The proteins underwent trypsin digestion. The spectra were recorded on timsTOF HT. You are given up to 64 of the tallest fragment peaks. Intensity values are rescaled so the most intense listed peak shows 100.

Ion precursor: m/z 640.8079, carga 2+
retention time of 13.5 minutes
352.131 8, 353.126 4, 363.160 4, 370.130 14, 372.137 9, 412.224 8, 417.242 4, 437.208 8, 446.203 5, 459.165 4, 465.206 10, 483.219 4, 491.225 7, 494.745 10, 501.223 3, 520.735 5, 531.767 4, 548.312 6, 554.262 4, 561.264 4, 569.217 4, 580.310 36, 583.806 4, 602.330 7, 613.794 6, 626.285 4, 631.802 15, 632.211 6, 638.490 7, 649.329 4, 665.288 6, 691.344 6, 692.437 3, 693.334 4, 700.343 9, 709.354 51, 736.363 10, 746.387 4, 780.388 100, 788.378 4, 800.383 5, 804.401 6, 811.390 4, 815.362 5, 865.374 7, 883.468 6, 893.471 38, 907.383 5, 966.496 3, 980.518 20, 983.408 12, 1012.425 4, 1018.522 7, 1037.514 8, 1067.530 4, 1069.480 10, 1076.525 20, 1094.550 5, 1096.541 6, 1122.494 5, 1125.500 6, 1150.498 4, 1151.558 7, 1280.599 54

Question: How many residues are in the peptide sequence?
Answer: 13 residues.

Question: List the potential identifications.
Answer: EGGGSLAEYQAKA
Match confidence: 0.99

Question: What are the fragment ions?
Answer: [(780.39, "y7"), (709.35, "y6"), (893.47, "y8"), (580.31, "y5"), (980.52, "y9"), (1076.53, "y11-H2O"), (631.80, "precursor-H2O^2+"), (370.13, "b5-H2O"), (1037.51, "y10"), (1151.56, "y12"), (691.34, "y6-H2O"), (1094.55, "y11"), (417.24, "y4"), (554.26, "b7-H2O"), (483.22, "b6-H2O"), (501.22, "b6")]